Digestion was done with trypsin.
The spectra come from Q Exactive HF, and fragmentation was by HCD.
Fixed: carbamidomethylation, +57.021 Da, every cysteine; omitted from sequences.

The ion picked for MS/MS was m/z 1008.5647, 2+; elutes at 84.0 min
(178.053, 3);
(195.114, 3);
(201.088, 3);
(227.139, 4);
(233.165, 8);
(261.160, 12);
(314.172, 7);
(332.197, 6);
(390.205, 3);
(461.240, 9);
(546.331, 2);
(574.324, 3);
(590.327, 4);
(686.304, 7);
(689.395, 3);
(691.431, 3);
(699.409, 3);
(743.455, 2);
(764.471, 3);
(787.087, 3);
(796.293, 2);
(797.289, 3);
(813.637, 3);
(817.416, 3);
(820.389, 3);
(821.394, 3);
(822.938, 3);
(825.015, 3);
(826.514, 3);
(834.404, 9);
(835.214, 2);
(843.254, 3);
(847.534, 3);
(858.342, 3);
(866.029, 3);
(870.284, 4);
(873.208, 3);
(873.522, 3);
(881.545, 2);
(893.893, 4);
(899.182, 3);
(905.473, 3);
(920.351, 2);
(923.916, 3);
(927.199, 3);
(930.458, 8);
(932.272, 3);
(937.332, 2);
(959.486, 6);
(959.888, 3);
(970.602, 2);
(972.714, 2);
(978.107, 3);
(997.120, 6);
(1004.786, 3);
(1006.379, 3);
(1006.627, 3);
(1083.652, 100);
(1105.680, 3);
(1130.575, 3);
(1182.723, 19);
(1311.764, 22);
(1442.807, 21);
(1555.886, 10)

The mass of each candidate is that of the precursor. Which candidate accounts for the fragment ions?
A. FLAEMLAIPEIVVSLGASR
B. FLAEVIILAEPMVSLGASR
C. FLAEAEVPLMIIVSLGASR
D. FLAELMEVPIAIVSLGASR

Answer: D
How many b and y ions match? 8 for A, 8 for B, 7 for C and 13 for D.

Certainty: 99%
Peak identities: 201.088 -> AE internal, 233.165 -> a2+, 261.160 -> b2+, 314.172 -> LAE internal, 332.197 -> b3+, 461.240 -> b4+, 546.331 -> a5+, 574.324 -> b5+, 590.327 -> y6+, 689.395 -> y7+, 834.404 -> b7+, 873.522 -> y9+, 1083.652 -> y11+, 1182.723 -> y12+, 1311.764 -> y13+, 1442.807 -> y14+, 1555.886 -> y15+